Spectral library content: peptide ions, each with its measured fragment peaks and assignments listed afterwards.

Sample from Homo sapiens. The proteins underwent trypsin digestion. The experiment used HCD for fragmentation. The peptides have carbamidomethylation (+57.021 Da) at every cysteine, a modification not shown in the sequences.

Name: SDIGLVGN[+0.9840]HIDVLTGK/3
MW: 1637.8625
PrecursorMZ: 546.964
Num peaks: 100
110.072 184 immonium H
115.051 433
129.103 562 y1-H2O
130.087 226 y1-NH3
131.082 151
143.119 340 internal IG-CO
147.114 273 y1
157.062 907
171.114 384 internal IG
175.072 407 a2
185.166 176 internal LV-CO
186.125 285 y2-H2O
187.109 102 y2-NH3
201.125 190 y4-NH3++
203.068 593 b2
204.136 739 y2
213.161 75 internal LV
223.157 95 internal HI-CO
225.161 138
229.120 67 internal DI
239.177 157
251.152 126 internal HI
253.095 112 internal N[+0.9840]H
270.147 101
270.183 98 internal GLV
271.129 109
272.126 93 internal VGN[+0.9840]
282.147 124
284.198 241 internal IGL
286.141 128 internal DIG
287.173 88 y3-H2O
292.105 220
298.141 101 b3-H2O
305.184 999 y3
310.116 265 internal GN[+0.9840]H
316.151 83 b3
327.168 72
328.188 69 internal IDV
348.168 62
355.163 200 b4-H2O
355.272 71
366.178 119 internal N[+0.9840]HI
373.174 177 b4
381.188 92
395.205 66
400.258 83 y4-H2O
409.184 128 internal VGN[+0.9840]H
418.268 369 y4
423.203 76 internal GN[+0.9840]HI
441.758 290 y8++
458.264 65 a5
465.249 115 internal HIDV
468.248 100 b5-H2O
481.207 57 internal N[+0.9840]HID
486.259 75 b5
494.275 98
499.337 65
517.338 585 y5
518.779 117 y10-H2O++
520.217 72
522.271 170
527.783 334 y10++
538.229 186
551.295 66
568.312 64 y11-H2O++
577.318 482 y11++
579.286 144
580.282 90
609.299 62
614.356 62 y6-H2O
619.286 96
632.365 772 y6
633.858 78 y12++
635.359 54
637.297 456
653.365 57 y13-H2O++
661.370 53
662.372 439 y13++
692.377 197
718.915 84 y14++
732.370 66
736.367 189
745.450 602 y7
750.382 269
807.403 188
833.417 71
849.450 123
851.437 107
882.509 364 y8
906.473 223
908.461 78
920.493 94
991.560 54
997.539 126 y9
1019.558 240
1036.547 99 y10-H2O
1054.559 607 y10
1102.597 69
1120.604 61
1153.629 145 y11
Chance of being right: 0.99

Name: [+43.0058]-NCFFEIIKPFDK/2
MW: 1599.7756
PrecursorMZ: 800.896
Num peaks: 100
147.113 136 y1
158.056 75 b1
175.083 45
175.119 150
183.149 127
185.092 51
190.118 45
211.144 133
212.103 140
214.119 56
217.133 51
227.077 175
242.150 56
255.149 45
262.139 173 y2
272.175 52
275.081 152
277.118 66
280.110 69
288.203 192
298.176 70
300.155 57
301.160 66
311.171 151
318.086 622 b2
326.171 120
329.122 49
346.150 58
357.119 205
357.251 47
358.251 56
359.253 59
360.154 62 internal PFD
374.145 232
390.203 128 internal FEI
400.258 242
401.260 246
402.260 251
409.210 71 y3
424.184 68 internal FFE
424.255 128
428.249 318
430.189 49
439.253 51
448.127 66 b3-NH3
460.287 75
465.157 247 b3
488.250 67 y4-H2O
498.272 60
506.260 999 y4
531.323 138
537.270 47 internal FFEI
554.282 51
561.001 281
568.825 46 y9++
584.219 66 internal CFFE
595.199 67 b4-NH3
598.342 125
608.313 74
612.225 147 b4
617.339 49 y5-NH3
634.361 398 y5
642.856 49
686.793 68
687.294 224
688.280 60
694.896 59
721.401 70
722.373 47 y11++
722.872 64 y11++ iso1
741.267 183 b5
747.442 308 y6
770.926 53
772.468 50
779.458 448
780.451 155
792.445 897
860.524 277 y7
886.513 165
941.387 53
947.500 131
971.560 55 y8-H2O
989.573 414 y8
994.514 180
1000.931 46
1049.574 163
1059.599 50
1060.583 126
1065.552 278
1136.635 513 y9
1164.600 374
1178.635 154
1194.672 53
1283.713 162 y10
1296.706 51
1313.717 57
1314.711 67
1344.704 54
1389.769 53
1564.190 55
Chance of being right: 0.99

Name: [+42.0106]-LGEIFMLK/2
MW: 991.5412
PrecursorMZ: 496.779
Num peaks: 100
110.072 88
111.045 132
120.082 306 immonium F
122.082 612
128.108 999 a1
129.055 209
129.065 32
129.103 385 y1-H2O
130.087 316 y1-NH3
131.082 29
136.076 199
141.066 77
147.066 72
147.113 479 y1
156.103 407 b1
159.077 126
170.046 35
173.129 95
175.121 159
183.150 68
185.166 37
187.072 436
187.088 26
197.129 104
199.181 89
201.124 33
203.120 55
204.136 34
211.145 81
213.124 175 b2
215.140 126
216.099 74
217.138 30
233.166 117
242.187 78 y2-H2O
243.135 30
249.161 27
251.122 64
255.020 71
260.198 340 y2
261.160 176
263.141 86
279.117 112
284.010 34
300.157 259 internal GEI
301.055 27
303.052 31
313.026 92
317.220 29
340.188 319
341.187 34
341.222 64
342.167 154 b3
347.708 25
375.238 36
391.240 308 y3
392.202 97 internal IFM
404.249 79
419.230 36 y7++
425.279 36
437.019 32
439.250 58
439.750 101
442.267 26
442.805 27
446.273 63
447.225 102 internal GEIF
453.273 386
454.973 68
455.254 95 b4
455.966 80
465.182 29
465.960 72
477.825 203
478.827 238
485.239 28
488.271 29 precursor-NH3++
502.269 79
538.309 390 y4
547.331 216
550.275 31
551.324 28
572.347 76
573.342 67
578.265 122
600.343 410
602.341 98
651.392 397 y5
663.346 26
680.367 27
691.350 54
694.411 227
731.379 73
733.398 71
751.398 81
780.427 71
807.492 64
819.442 64 y7-H2O
834.476 28
837.457 991 y7
Chance of being right: 0.99

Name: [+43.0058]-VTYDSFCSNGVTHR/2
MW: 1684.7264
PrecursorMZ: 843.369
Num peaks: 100
143.082 164 b1
147.113 104
173.055 172
175.119 268 y1
185.129 41
201.124 56 internal VT
226.118 280 b2-H2O
226.156 41
237.123 196 internal TY-CO
242.150 45
244.129 284 b2
244.166 403
265.119 103 internal TY
267.648 40
279.099 39 internal YD
286.140 398
312.179 133 y2
313.188 35
348.119 44 internal YDS-H2O
354.215 100
355.195 181
357.177 999
359.240 50
366.130 31 internal YDS
372.225 142
380.145 282 internal TYD
389.181 101 b3-H2O
413.226 321 y3
426.273 35
427.274 40
449.167 57
465.717 43 y8++
467.182 40 internal TYDS
470.262 415
471.265 501
484.208 33
485.313 39
486.312 47
492.165 30
512.300 31 y4
562.516 119
562.614 114
569.317 185 y5
582.768 142 y10++
596.226 33
609.255 88 b5
620.792 33
637.831 44
640.279 48 y11++
640.783 94
646.344 183
653.348 32
669.421 30
670.428 209
679.357 32
683.359 207 y6
701.399 49
701.871 267
708.304 103
721.811 172 y12++
722.312 173 y12++ iso1
740.373 54
757.312 36
763.329 37 y13-H2O++
763.831 97 y13-NH3++
770.393 438 y7
772.325 263
777.386 39
791.906 38
799.475 532
821.876 148
822.367 137
825.462 349
826.867 35
832.433 178
834.868 138 precursor-NH3++
878.430 135
897.502 40
930.423 656 y8
930.596 33
934.460 42
977.508 99
978.499 51
988.035 30
1001.222 33
1048.522 57
1057.548 40
1060.485 35
1077.490 366 y9
1079.477 38
1147.484 41 y10-NH3
1164.517 535 y10
1194.657 99
1197.660 48
1262.536 55 y11-NH3
1279.554 629 y11
1442.619 229 y12
1525.669 34 y13-H2O
1543.667 121 y13
1722.372 33
Chance of being right: 0.99